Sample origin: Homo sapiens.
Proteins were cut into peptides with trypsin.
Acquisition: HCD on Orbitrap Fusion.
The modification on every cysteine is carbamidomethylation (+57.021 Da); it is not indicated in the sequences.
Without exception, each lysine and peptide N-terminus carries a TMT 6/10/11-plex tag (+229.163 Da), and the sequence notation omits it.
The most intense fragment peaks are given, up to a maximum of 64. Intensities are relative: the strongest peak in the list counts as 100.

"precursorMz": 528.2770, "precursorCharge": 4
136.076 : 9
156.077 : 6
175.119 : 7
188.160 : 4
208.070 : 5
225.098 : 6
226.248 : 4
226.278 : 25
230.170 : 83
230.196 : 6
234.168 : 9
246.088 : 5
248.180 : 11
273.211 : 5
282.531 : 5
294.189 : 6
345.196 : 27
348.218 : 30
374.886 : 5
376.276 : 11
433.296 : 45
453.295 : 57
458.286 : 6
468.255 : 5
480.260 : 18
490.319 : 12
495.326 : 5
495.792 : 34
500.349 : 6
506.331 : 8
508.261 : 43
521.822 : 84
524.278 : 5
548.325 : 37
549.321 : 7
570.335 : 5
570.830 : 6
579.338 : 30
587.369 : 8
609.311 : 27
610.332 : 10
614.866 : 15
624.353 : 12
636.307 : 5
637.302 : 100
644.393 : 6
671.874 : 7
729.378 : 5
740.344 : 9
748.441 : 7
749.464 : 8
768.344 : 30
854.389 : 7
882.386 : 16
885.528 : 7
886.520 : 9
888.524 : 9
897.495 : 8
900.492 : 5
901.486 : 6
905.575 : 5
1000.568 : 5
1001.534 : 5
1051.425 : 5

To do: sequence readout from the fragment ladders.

The neutral mass is 2109.079 Da for the 4+ precursor at m/z 528.2770.

Reading from the C-terminal end, the y series starts at water plus a proton (19.018):
y1 376.276: +357.258 = K(+229.16)
y2 433.296: +57.020 = G
y3 548.325: +115.029 = D
y4 905.575: +357.250 = K(+229.16)
Spacing between the final y ion and MH+: 1204.51 = an unassigned stretch

With a proton (1.007) as the starting point, the b ladder from the N-terminus reads:
b1 345.196: +344.189 = D with the terminal +229.16
b2 508.261: +163.065 = Y
b3 637.302: +129.041 = E
b4 768.344: +131.042 = M
b5 882.386: +114.042 = N

Given the precursor mass, the b ion at 882.386 and the y ion at 905.575 break bonds that are 323.13 apart: a mass that would fit H + W

So far the sequence reads DYEMN[gap 323.13]KDGK, with masses in place of the unread parts.

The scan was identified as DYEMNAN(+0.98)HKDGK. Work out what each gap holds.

Gap 323.13 -> AN(+0.98)H (323.123)
Its calculated mass is 2109.077 Da, and the precursor gives 2109.079.

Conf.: 98%
Annotation: 637.302 b3, 521.822 y5++, 230.170 intact tag, 453.295 y4++, 433.296 y2, 508.261 b2, 548.325 y3, 348.218 y5+++, 768.344 b4, 579.338 y6++, 609.311 a3, 345.196 b1, 480.260 a2, 882.386 b5, 376.276 y1, 740.344 a4, 136.076 Imm-Y, 854.389 a5, 671.874 y8++, 570.830 y6-NH3++, 1051.425 b7-NH3, 495.326 internal-HK, 246.088 internal-MN, 570.335 y6-H2O++, 905.575 y4